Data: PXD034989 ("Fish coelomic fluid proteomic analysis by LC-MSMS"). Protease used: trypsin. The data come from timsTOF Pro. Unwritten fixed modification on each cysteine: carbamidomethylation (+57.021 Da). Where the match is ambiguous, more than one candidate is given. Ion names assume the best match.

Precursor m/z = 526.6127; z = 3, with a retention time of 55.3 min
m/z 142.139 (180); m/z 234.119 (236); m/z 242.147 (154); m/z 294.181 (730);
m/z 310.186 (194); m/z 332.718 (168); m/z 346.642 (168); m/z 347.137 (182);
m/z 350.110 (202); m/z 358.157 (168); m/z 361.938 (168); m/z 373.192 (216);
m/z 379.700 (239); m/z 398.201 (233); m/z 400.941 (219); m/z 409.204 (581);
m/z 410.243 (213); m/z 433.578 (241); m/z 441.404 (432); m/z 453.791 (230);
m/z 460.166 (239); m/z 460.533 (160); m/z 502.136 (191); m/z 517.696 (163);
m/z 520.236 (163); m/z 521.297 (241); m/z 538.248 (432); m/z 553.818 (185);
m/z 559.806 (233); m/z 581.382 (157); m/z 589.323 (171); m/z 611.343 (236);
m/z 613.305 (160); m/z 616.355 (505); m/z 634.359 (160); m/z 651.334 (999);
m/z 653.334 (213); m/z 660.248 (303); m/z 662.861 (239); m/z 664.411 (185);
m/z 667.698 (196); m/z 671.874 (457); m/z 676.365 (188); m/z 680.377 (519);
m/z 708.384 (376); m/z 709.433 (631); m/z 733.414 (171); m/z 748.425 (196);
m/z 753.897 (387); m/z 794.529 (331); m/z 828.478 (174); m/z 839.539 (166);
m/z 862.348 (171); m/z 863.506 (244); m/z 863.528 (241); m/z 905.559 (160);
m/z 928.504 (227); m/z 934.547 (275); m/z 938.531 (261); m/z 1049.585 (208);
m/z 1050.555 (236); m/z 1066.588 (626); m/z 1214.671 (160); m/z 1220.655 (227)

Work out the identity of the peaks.
294.181 is y2+ | 347.137 is b3+ | 358.157 is int IED | 409.204 is y3+ | 520.236 is y4-H2O+ | 538.248 is y4+ | 559.806 is y9++ | 616.355 is y10++ | 651.334 is y5+ | 671.874 is y11-NH3++ | 680.377 is y11++ | 753.897 is y12++ | 863.506 is b8-CH4SO+ | 1214.671 is y10-NH3+ | 1220.655 is b11-CH4SO+

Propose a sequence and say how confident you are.
#1 AM(+15.99)QLRPTLIEDFK (prob. 98%)

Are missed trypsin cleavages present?
Zero.